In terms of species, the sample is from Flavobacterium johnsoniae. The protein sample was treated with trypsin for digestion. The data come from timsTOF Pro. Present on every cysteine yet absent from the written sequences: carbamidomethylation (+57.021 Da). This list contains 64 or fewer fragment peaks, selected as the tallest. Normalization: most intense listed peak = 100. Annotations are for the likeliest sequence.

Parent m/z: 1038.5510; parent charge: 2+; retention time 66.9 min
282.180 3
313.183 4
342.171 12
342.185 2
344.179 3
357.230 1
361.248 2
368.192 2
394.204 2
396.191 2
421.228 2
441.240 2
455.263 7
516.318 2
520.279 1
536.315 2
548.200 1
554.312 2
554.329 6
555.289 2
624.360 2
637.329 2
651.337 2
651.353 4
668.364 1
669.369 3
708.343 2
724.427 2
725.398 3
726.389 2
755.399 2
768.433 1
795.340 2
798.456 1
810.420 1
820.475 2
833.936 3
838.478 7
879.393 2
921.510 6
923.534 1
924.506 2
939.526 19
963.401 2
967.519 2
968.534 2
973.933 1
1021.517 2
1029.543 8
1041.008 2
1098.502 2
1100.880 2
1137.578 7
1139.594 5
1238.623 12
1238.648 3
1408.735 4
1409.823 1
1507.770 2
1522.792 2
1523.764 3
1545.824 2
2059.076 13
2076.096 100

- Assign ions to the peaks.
  361.248 [y(3) +TLK], 810.420 [y(7)], 1137.578 [y(10) +PET], 1238.623 [y(11) +T], 1408.735 [y(13) +GL], 1522.792 [y(14) +N], 967.519 [y(19)++], 342.171 [b(5)], 455.263 [b(6) +I], 554.329 [b(7) +V], 668.364 [b(8) +N], 725.398 [b(9) +G], 838.478 [b(10) +L], 939.526 [b(11) +T], 536.315 [b(7)-H2O], 651.353 [b(8)-NH3], 820.475 [b(10)-H2O], 921.510 [b(11)-H2O], 1029.543 [precursor-H2O++], 2076.096 [precursor]

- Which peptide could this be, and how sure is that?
  * AAGAAIVNGLTPETNYTATLK: near certain, 99%